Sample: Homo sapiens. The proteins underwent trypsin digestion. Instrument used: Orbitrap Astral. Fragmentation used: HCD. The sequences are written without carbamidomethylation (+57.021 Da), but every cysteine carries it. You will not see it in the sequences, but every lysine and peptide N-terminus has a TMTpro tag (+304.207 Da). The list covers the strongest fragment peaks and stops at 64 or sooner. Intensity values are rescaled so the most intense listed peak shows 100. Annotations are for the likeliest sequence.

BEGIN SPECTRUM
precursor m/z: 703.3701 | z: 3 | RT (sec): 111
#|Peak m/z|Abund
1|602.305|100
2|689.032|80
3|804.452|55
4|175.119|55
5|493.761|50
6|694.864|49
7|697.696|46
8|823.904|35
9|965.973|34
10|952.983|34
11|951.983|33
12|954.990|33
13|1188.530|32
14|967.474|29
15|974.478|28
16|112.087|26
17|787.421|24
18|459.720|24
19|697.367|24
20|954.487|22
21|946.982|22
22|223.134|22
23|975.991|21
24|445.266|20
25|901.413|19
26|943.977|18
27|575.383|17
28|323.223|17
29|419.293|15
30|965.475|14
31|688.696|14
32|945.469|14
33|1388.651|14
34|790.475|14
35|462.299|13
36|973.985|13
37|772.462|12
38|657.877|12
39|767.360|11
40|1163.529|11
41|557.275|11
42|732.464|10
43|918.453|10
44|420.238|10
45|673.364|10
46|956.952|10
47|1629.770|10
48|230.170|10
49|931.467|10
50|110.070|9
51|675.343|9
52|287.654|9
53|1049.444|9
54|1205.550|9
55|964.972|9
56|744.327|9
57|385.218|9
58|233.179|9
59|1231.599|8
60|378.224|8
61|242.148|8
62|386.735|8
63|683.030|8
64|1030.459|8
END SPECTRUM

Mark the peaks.
  175.119 y1+ +R
  445.266 y3+ +NR
  223.134 y3++
  287.654 y4++ +E
  918.453 y7+ +NTE
  459.720 y7++
  1205.550 y10+ +GTE
  767.360 y13++ +QSI
  823.904 y14++ +L
  462.299 b1+ +R[+0.9840]
  575.383 b2+ +L
  790.475 b4+ +QS
  557.275 y4-NH3+
  901.413 y7-NH3+
  1030.459 y8-NH3+
  1188.530 y10-NH3+
  1388.651 y12-NH3+
  1629.770 y14-NH3+
  772.462 b4-H2O+
  386.735 b4-H2O++
  694.864 b10-NH3++
  697.367 prec-H2O+++
  697.696 prec-NH3+++
  112.087 imm(R-NH3)

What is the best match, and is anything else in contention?
#1 R[+0.9840]LQSIGTENTEENRR (confidence 90%)

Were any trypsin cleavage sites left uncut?
1 skipped, after R14.

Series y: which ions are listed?
y1, y3, y4, y7, y10, y13 and y14.

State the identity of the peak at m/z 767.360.
mz=767.360; ion=y13++; description=the last 13 residues (QSIGTENTEENRR), charge 2+

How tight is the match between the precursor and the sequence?
Calc. m/z 703.3720, error -2.7 ppm.